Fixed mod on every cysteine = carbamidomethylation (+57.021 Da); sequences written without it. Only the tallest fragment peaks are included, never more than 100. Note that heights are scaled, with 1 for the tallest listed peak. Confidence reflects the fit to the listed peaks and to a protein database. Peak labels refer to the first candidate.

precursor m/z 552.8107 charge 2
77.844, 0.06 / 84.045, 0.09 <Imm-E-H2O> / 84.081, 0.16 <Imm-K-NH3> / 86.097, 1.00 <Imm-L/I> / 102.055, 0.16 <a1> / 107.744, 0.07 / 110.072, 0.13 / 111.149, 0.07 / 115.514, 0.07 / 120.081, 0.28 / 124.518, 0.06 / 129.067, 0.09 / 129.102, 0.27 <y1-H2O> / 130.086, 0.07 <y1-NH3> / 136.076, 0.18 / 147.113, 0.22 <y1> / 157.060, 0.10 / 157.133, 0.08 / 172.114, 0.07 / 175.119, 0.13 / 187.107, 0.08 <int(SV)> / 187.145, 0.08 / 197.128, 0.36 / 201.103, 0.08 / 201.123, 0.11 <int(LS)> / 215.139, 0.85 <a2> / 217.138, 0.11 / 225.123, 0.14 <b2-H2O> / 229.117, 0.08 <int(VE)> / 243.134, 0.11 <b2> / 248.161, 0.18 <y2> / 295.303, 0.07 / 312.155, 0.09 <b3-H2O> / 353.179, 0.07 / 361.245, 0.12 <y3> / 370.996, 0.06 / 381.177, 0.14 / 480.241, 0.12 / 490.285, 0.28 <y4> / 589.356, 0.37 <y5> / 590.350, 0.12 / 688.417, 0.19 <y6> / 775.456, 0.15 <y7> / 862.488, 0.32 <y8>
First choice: ELSSVVELTK (prob. 0.99)
Modified residues: none
Calculated mass: 1103.6074 Da
Precursor error: -0.5 ppm
Explained intensity: 66%
Backbone bonds with an ion: 8 of 9
From protein: ATP synthase subunit 4 (ASPBRDRAFT_54978, A0A1L9UJ08)
Protein positions: 146-155
Organism: Aspergillus brasiliensis
Observed mass: 1103.607 Da
Order not fixed by the main ion series: E1-L2

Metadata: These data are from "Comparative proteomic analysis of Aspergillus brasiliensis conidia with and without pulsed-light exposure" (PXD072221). Sample from Aspergillus brasiliensis CBS 101740. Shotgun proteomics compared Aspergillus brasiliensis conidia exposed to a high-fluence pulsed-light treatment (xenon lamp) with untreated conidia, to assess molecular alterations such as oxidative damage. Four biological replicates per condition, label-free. Sample details: strain: CBS 101740; material: conidia; treatment: untreated control; dose: 0 J/cm2. Enzyme used for proteolysis: trypsin. Instrument | Q Exactive HF.